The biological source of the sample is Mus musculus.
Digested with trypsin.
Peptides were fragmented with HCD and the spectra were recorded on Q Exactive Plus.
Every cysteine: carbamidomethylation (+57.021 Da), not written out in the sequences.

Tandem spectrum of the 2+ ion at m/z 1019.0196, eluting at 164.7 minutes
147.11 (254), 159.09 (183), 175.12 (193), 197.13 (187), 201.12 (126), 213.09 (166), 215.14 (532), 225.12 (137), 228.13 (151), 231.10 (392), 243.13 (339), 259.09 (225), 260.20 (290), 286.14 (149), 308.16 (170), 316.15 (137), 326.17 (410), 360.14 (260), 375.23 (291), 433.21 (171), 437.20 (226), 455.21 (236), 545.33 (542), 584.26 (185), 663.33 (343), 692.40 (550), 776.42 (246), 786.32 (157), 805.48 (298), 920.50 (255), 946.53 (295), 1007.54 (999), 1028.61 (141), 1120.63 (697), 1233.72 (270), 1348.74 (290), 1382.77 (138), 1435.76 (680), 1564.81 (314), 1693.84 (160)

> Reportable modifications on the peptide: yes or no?
No, there is none to report.

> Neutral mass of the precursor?
The neutral mass is 2036.025 Da, from (m/z − 1.00728) × 2.

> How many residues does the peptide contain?
18 residues.

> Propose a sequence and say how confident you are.
ELTEESDLLSDIFGLDLK [almost certain, 99%]

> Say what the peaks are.
147.11 = y1, 201.12 = LS internal, 213.09 = TE-H2O internal, 215.14 = a2, 225.12 = b2-H2O, 231.10 = TE internal, 243.13 = b2, 259.09 = EE internal, 260.20 = y2, 286.14 = GLD internal, 316.15 = SDL internal, 326.17 = b3-H2O, 360.14 = TEE internal, 375.23 = y3, 433.21 = DIFG internal, 455.21 = b4-H2O, 545.33 = y5, 584.26 = b5-H2O, 692.40 = y6, 786.32 = b7-H2O, 805.48 = y7, 920.50 = y8, 1007.54 = y9, 1120.63 = y10, 1233.72 = y11, 1348.74 = y12, 1435.76 = y13, 1564.81 = y14, 1693.84 = y15

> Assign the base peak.
Peak m/z 1007.54 -> y9: the last 9 residues (SDIFGLDLK), charge 1+.

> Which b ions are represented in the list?
b2.